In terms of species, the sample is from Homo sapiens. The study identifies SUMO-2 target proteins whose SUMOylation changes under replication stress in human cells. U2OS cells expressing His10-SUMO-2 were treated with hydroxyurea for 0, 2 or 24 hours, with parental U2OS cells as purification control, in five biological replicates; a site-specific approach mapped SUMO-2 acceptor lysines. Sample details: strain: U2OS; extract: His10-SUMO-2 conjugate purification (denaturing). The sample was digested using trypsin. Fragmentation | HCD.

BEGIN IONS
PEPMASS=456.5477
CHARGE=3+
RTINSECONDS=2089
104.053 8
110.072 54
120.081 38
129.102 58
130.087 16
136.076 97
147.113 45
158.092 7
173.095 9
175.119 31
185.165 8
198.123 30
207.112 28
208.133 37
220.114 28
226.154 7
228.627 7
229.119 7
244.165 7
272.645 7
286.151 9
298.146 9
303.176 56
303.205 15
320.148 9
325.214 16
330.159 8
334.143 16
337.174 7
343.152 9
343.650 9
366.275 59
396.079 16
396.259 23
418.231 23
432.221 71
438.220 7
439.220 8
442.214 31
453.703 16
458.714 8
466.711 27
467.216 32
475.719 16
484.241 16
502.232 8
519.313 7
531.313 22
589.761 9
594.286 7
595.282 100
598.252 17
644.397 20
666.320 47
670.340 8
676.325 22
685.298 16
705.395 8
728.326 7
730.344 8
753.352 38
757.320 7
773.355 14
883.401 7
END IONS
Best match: [Carbamyl]-HRFMSAYEQR
Conf.: secure
Alternatives: none in contention
PTMs: carbamylation on the N-terminus
Monoisotopic mass: 1366.6201 Da
Cleavages seen: 9 of 9
Order not shown by the fragments: none
Ion assignments: 104.053 (M immonium) | 110.072 (H immonium) | 120.081 (F immonium) | 136.076 (Y immonium) | 158.092 (y1-NH3) | 175.119 (y1) | 286.151 (y2-NH3) | 298.146 (y4^2) | 303.176 (y2) | 320.148 (b2-NH3) | 337.174 (b2) | 343.152 (b5-NH3^2) | 432.221 (y3) | 467.216 (b3-NH3) | 484.241 (b3) | 594.286 (y9^2) | 595.282 (y4) | 598.252 (b4-NH3) | 666.320 (y5) | 753.352 (y6) | 773.355 (b6)